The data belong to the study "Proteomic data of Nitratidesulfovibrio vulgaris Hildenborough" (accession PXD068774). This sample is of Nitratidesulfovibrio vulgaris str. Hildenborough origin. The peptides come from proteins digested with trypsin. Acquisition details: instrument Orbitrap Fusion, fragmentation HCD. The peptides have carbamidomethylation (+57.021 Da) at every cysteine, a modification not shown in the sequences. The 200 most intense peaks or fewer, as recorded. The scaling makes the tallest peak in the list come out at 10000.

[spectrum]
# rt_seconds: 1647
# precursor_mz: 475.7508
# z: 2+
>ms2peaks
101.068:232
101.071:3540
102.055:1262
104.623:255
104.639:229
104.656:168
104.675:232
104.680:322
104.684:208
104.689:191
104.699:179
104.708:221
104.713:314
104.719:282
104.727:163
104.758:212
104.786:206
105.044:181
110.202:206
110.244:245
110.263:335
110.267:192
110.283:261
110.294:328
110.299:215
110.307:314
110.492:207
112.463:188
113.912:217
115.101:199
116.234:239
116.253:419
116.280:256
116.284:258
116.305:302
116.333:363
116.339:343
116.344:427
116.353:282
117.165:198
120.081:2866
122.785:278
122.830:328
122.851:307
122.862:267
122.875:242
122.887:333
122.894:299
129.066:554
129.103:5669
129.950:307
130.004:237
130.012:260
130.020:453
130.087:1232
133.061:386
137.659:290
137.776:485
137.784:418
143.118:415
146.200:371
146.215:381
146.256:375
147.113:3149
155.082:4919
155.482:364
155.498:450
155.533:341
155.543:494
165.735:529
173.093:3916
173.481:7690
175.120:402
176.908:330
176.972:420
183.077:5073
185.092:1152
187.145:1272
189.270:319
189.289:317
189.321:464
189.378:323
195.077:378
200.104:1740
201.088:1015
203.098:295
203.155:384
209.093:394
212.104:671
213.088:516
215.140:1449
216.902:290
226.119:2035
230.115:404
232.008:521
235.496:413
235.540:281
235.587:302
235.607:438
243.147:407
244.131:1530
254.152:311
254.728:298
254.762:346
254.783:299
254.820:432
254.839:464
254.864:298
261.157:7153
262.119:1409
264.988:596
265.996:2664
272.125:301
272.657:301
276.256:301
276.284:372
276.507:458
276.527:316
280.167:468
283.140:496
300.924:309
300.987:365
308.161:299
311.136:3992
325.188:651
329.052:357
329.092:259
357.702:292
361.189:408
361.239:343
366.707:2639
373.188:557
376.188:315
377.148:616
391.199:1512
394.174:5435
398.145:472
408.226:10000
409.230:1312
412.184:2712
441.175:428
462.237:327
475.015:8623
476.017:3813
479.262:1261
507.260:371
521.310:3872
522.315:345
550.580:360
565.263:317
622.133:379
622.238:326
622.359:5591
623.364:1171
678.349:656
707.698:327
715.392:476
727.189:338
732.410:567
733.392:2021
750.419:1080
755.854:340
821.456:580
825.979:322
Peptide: EAQTIFNK - near certain, 99%
Mods: none
Monoisotopic mass: 949.4869 Da
Share of listed intensity explained: 51%
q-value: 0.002
Source protein: sulfate adenylyltransferase (sat, Q72CI8)
Residues whose order the peaks leave open: none
Peak identities: 408.226 = y3, 261.157 = y2, 129.103 = y1-H2O, 622.359 = y5, 183.077 = b2-H2O, 311.136 = b3-H2O, 173.093 = a2, 521.310 = y4, 101.071 = imm(Q), 147.113 = y1, 120.081 = imm(F), 412.184 = b4-H2O, 366.707 = y6-H2O++, 733.392 = y6-NH3, 200.104 = int. AQ, 244.131 = y2-NH3, 391.199 = y3-NH3, 215.140 = int. TI, 262.119 = int. FN, 409.230 = y3 isotope, 187.145 = int. TI-CO, 102.055 = a1, 130.087 = y1-NH3, 623.364 = y5 isotope, 750.419 = y6, 201.088 = b2, 212.104 = int. QT-H2O, 821.456 = y7, 732.410 = y6-H2O, 243.147 = y2-H2O, 230.115 = int. QT, 522.315 = y4 isotope